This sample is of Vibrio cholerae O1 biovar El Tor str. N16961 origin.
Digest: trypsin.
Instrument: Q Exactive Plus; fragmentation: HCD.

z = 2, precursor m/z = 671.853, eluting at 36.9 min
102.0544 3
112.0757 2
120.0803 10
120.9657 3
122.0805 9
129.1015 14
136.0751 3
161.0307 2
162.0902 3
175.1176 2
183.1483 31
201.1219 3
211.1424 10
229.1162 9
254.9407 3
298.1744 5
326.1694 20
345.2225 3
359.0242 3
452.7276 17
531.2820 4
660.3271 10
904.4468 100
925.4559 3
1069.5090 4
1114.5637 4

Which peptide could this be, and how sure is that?
- IDPIPFEADVAR (prob. 0.99)

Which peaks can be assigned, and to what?
immonium E (102.05), immonium F (120.08), y1 (175.12), PI-28 internal (183.15), a2 (201.12), PI internal (211.14), b2 (229.12), a3 (298.17), b3 (326.17), y3 (345.22), y8(2+) (452.73), y5 (531.28), y6 (660.33), y8 (904.45)

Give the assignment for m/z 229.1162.
The peak at m/z 229.1162 comes from b2, that is, the first 2 residues (ID), charge 1+.

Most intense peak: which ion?
m/z 904.4468, ion y8, the last 8 residues (PFEADVAR), charge 1+.